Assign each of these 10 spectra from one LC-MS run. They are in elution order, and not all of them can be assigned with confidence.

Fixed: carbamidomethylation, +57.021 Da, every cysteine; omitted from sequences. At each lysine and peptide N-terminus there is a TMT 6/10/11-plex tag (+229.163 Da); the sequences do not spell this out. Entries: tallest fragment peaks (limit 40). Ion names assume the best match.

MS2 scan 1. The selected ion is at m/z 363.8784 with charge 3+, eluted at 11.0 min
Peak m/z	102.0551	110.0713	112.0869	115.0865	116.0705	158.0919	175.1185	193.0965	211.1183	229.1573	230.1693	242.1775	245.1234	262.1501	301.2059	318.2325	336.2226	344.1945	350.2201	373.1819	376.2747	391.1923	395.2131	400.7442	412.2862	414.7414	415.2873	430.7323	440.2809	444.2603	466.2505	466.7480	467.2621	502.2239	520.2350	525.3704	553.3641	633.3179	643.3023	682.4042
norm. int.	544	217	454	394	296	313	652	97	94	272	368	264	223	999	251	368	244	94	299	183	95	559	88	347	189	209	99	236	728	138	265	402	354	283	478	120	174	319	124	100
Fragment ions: 175.1185 [y1 +R] | 262.1501 [y2 +S] | 391.1923 [y3 +E] | 520.2350 [y4 +E] | 633.3179 [y5 +L] | 395.2131 [y6^2 +R] | 301.2059 [b1 +A] | 229.1573 [b2^2 +R] | 350.2201 [b4^2 +LE] | 414.7414 [b5^2 +E] | 158.0919 [y1-NH3] | 245.1234 [y2-NH3] | 373.1819 [y3-H2O] | 502.2239 [y4-H2O] | 440.2809 [b2-NH3] | 553.3641 [b3-NH3] | 682.4042 [b4-NH3] | 102.0551 [imm(E)] | 112.0869 [imm(R-NH3)] | 230.1693 [cleaved tag]
Peptide call: ARLEESR
Conf.: 99%

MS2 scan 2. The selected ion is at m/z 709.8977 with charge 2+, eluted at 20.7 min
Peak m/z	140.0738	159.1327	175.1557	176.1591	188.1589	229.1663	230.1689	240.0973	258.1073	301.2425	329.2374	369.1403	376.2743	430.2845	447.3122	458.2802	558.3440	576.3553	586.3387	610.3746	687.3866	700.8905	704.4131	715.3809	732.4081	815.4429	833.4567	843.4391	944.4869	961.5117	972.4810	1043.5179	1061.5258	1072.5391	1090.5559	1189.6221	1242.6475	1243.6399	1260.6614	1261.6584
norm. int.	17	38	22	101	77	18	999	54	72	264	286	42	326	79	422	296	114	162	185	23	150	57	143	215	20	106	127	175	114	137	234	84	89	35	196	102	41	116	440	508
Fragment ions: 376.2743 [y1 +K] | 447.3122 [y2 +A] | 576.3553 [y3 +E] | 704.4131 [y4 +Q] | 833.4567 [y5 +E] | 961.5117 [y6 +Q] | 1090.5559 [y7 +E] | 329.2374 [b1 +V] | 458.2802 [b2 +E] | 586.3387 [b3 +Q] | 715.3809 [b4 +E] | 843.4391 [b5 +Q] | 972.4810 [b6 +E] | 1043.5179 [b7 +A] | 687.3866 [y4-NH3] | 815.4429 [y5-H2O] | 944.4869 [y6-NH3] | 1072.5391 [y7-H2O] | 301.2425 [a1] | 430.2845 [a2] | 558.3440 [a3] | 700.8905 [precursor-H2O^2] | 240.0973 [int EQ-H2O] | 258.1073 [int EQ] | 230.1689 [cleaved tag]
Peptide call: VEQEQEAK
Conf.: 99%

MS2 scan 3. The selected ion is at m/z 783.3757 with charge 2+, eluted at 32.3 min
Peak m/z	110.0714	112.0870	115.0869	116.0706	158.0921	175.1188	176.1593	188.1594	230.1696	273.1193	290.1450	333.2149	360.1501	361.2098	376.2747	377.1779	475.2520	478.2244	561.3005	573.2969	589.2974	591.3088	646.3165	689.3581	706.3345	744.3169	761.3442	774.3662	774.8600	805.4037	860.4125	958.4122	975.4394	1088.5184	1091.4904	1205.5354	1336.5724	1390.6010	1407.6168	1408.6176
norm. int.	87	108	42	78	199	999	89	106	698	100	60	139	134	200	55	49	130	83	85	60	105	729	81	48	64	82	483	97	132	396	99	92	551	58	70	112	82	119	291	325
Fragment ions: 175.1188 [y1 +R] | 290.1450 [y2 +D] | 377.1779 [y3 +S] | 478.2244 [y4 +T] | 591.3088 [y5 +L] | 706.3345 [y6 +D] | 805.4037 [y7 +V] | 1091.4904 [y10 +NGD] | 1205.5354 [y11 +N] | 361.2098 [b1 +M] | 475.2520 [b2 +N] | 589.2974 [b3 +N] | 646.3165 [b4 +G] | 761.3442 [b5 +D] | 860.4125 [b6 +V] | 975.4394 [b7 +D] | 1088.5184 [b8 +L] | 158.0921 [y1-NH3] | 273.1193 [y2-NH3] | 360.1501 [y3-NH3] | 573.2969 [y5-H2O] | 744.3169 [b5-NH3] | 958.4122 [b7-NH3] | 333.2149 [a1] | 561.3005 [a3] | 774.3662 [precursor-H2O^2] | 774.8600 [precursor-NH3^2] | 112.0870 [imm(R-NH3)] | 230.1696 [cleaved tag]
Peptide call: MNNGDVDLTSDR
Conf.: 99%

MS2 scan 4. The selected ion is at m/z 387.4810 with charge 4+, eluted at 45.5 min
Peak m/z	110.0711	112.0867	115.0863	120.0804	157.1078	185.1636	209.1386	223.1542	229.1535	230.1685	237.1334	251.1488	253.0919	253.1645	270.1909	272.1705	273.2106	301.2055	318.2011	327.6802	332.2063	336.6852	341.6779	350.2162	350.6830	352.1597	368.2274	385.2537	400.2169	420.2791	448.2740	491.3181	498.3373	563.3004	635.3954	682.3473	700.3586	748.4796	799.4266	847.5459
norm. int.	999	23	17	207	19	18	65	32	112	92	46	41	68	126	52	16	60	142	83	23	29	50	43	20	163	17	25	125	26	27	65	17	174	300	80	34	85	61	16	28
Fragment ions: 635.3954 [y5] | 318.2011 [y5^2] | 748.4796 [y6 +I] | 448.2740 [y7^2 +F] | 799.4266 [b5] | 400.2169 [b5^2] | 157.1078 [y1-H2O] | 110.0711 [imm(H)] | 112.0867 [imm(R-NH3)] | 120.0804 [imm(F)]
Peptide call: GHIDFIYLALR
Conf.: 80%

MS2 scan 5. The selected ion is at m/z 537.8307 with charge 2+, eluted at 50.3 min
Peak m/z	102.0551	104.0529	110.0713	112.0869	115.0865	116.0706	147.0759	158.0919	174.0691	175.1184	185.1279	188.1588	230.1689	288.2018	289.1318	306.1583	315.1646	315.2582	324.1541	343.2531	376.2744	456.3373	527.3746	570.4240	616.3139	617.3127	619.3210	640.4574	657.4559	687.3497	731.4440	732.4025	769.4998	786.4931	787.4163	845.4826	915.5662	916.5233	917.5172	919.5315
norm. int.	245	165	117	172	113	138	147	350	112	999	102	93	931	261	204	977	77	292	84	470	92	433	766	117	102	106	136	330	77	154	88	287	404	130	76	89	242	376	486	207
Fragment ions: 175.1184 [y1 +R] | 306.1583 [y2 +M] | 619.3210 [y5 +AIE] | 732.4025 [y6 +L] | 343.2531 [b1 +I] | 456.3373 [b2 +L] | 527.3746 [b3 +A] | 640.4574 [b4 +I] | 769.4998 [b5 +E] | 158.0919 [y1-NH3] | 289.1318 [y2-NH3] | 315.2582 [a1] | 185.1279 [int LA] | 102.0551 [imm(E)] | 104.0529 [imm(M)] | 112.0869 [imm(R-NH3)] | 230.1689 [cleaved tag]
Peptide call: ILAIEMR
Conf.: 99%

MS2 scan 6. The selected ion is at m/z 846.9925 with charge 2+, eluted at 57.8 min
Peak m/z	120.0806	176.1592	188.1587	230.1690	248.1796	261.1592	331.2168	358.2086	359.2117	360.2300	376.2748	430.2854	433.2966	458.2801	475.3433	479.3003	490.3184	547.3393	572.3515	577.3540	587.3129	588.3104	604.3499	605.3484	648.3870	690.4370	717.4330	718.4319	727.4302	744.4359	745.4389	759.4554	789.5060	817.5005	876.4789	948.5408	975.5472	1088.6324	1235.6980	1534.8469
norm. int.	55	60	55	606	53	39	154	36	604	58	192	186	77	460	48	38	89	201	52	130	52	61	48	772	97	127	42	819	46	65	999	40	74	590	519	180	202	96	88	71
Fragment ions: 376.2748 [y1 +K] | 433.2966 [y2 +G] | 490.3184 [y3 +G] | 547.3393 [y4 +G] | 648.3870 [y5 +T] | 745.4389 [y6 +P] | 876.4789 [y7 +M] | 975.5472 [y8 +V] | 1088.6324 [y9 +L] | 1235.6980 [y10 +F] | 359.2117 [b1 +E] | 458.2801 [b2 +V] | 605.3484 [b3 +F] | 718.4319 [b4 +L] | 817.5005 [b5 +V] | 948.5408 [b6 +M] | 727.4302 [y6-H2O] | 331.2168 [a1] | 430.2854 [a2] | 577.3540 [a3] | 690.4370 [a4] | 789.5060 [a5] | 261.1592 [int FL] | 360.2300 [int VFL] | 120.0806 [imm(F)] | 230.1690 [cleaved tag]
Peptide call: EVFLVMPTGGGK
Conf.: 99%

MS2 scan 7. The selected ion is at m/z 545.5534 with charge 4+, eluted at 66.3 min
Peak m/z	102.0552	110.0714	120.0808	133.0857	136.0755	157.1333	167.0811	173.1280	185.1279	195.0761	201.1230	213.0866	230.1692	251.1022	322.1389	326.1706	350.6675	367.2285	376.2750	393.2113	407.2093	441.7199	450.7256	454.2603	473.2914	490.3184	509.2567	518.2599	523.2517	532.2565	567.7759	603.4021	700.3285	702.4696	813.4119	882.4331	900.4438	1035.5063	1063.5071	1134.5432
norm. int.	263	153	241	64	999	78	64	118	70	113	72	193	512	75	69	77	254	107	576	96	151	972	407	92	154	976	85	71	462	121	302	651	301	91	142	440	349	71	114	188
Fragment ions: 376.2750 [y1 +K] | 490.3184 [y2 +N] | 603.4021 [y3 +L] | 702.4696 [y4 +V] | 367.2285 [b1 +H] | 454.2603 [b2 +S] | 700.3285 [b4 +MD] | 350.6675 [b4^2] | 813.4119 [b5 +L] | 407.2093 [b5^2] | 900.4438 [b6 +S] | 450.7256 [b6^2] | 1063.5071 [b7 +Y] | 532.2565 [b7^2] | 1134.5432 [b8 +A] | 567.7759 [b8^2] | 473.2914 [y2-NH3] | 882.4331 [b6-H2O] | 441.7199 [b6-H2O^2] | 523.2517 [b7-H2O^2] | 1035.5063 [a7] | 157.1333 [int AL-CO] | 173.1280 [int LS-CO] | 185.1279 [int AL] | 201.1230 [int LS] | 251.1022 [int SY] | 322.1389 [int SYA] | 102.0552 [imm(E)] | 110.0714 [imm(H)] | 136.0755 [imm(Y)] | 230.1692 [cleaved tag]
Peptide call: HSMDLSYALETVLNK
Conf.: 99%

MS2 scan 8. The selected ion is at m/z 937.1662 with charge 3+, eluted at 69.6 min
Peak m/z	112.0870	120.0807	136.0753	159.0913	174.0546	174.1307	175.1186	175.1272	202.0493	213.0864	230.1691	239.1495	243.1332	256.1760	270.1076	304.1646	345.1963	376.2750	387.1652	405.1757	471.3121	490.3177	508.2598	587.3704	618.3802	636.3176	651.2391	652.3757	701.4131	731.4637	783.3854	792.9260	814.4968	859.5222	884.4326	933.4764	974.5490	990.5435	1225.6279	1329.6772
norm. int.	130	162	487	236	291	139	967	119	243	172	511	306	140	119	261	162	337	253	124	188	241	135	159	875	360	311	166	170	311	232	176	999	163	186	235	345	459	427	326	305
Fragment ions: 175.1186 [y1 +R] | 933.4764 [y8] | 1329.6772 [y12] | 792.9260 [y14^2 +VR] | 345.1963 [b1 +D] | 508.2598 [b2 +Y] | 636.3176 [b3 +Q] | 783.3854 [b4 +F] | 884.4326 [b5 +T] | 1225.6279 [b8 +ILD] | 256.1760 [int VR] | 112.0870 [imm(R-NH3)] | 120.0807 [imm(F)] | 136.0753 [imm(Y)] | 159.0913 [imm(W)] | 230.1691 [cleaved tag]
Peptide call: DYQFTILDVRPALDSLSAVWDR
Conf.: 90%

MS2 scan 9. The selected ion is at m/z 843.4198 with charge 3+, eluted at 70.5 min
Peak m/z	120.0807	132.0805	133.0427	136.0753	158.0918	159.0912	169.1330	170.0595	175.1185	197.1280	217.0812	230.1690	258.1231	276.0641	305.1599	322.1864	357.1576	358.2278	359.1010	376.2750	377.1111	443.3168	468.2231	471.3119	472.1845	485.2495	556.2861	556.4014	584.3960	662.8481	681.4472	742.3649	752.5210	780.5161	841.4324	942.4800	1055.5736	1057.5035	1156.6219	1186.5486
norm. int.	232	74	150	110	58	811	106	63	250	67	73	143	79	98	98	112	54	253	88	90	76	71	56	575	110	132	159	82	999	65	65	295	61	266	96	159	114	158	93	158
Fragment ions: 175.1185 [y1 +R] | 322.1864 [y2 +F] | 485.2495 [y3 +Y] | 556.2861 [y4 +A] | 742.3649 [y5 +W] | 841.4324 [y6 +V] | 942.4800 [y7 +T] | 1057.5035 [y8 +D] | 1186.5486 [y9 +E] | 358.2278 [b1 +Q] | 471.3119 [b2 +L] | 584.3960 [b3 +L] | 681.4472 [b4 +P] | 780.5161 [b5 +V] | 1055.5736 [b7 +CD] | 1156.6219 [b8 +T] | 158.0918 [y1-NH3] | 305.1599 [y2-NH3] | 468.2231 [y3-NH3] | 443.3168 [a2] | 556.4014 [a3] | 752.5210 [a5] | 169.1330 [int PV-CO] | 197.1280 [int PV] | 217.0812 [int DT] | 258.1231 [int WA] | 276.0641 [int CD] | 357.1576 [int PVC] | 359.1010 [int CDT-H2O] | 377.1111 [int CDT] | 472.1845 [int PVCD] | 120.0807 [imm(F)] | 133.0427 [imm(C(cam))] | 136.0753 [imm(Y)] | 159.0912 [imm(W)] | 230.1690 [cleaved tag]
Peptide call: QLLPVCDTWEDTVWAYFR
Conf.: 99%

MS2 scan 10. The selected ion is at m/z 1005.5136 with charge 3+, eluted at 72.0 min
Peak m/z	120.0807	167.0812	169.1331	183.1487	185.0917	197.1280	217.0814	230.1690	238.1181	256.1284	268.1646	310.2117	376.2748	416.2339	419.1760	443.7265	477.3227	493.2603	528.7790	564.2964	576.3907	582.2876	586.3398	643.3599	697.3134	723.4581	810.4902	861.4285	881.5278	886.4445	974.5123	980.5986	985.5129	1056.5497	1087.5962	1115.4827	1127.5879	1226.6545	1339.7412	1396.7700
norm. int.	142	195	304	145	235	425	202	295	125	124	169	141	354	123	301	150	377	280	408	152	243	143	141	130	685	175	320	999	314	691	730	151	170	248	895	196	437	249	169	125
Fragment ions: 419.1760 [y4] | 1115.4827 [y11] | 861.4285 [b6] | 974.5123 [b7 +L] | 1087.5962 [b8 +L] | 217.0814 [y2-H2O] | 238.1181 [int PSA-H2O] | 256.1284 [int PSA] | 310.2117 [int LPV] | 582.2876 [int PPSTAQ] | 120.0807 [imm(F)] | 230.1690 [cleaved tag]
Peptide call: VSSWGDLLPVLTPSAFPPSTAQDPSES
Conf.: 60%

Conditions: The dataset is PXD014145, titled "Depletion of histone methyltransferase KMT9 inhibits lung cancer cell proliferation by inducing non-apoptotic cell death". Sample organism: Homo sapiens. Recorded for this sample: strain: A549; material: cells; time: 3 days after transfection; medium: DMEM with 10% fetal calf serum; mixed conditions: siControl and siKMT9alpha knock-down, 4 replicates each. enzyme=trypsin. Spectra from Q Exactive, fragmentation method HCD.